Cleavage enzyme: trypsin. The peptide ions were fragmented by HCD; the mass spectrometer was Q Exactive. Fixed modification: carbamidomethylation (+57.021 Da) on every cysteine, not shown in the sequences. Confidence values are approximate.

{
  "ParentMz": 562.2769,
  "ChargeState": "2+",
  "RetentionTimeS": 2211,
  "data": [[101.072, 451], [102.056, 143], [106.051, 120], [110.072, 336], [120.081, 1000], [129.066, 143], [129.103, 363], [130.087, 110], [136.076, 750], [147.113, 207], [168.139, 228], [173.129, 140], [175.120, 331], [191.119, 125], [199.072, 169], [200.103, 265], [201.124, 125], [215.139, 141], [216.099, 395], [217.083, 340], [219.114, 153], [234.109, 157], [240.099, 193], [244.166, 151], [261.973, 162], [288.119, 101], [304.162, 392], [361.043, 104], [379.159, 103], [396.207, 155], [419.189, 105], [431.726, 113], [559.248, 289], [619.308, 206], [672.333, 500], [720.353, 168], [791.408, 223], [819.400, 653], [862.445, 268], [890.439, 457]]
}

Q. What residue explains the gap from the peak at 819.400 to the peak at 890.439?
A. The gap equals 71.039 and corresponds to alanine (A), which has a residue mass of 71.037.

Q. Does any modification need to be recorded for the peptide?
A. No.

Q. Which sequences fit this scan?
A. ASRDEIFAQS
Estimated confidence: 0.99

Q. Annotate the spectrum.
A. y1 at 106.05, y2 at 234.11, b5 at 559.25, b6 at 672.33, b7 at 819.40, b8 at 890.44, y2-H2O at 216.10, y2-NH3 at 217.08, y3-NH3 at 288.12, a7 at 791.41, a8 at 862.45, imm Q at 101.07, imm E at 102.06, imm F at 120.08

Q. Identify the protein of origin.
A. Myosin-10 (MYH10, P35580), residues 1666 to 1675.

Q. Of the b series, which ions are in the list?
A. b5, b6, b7 and b8.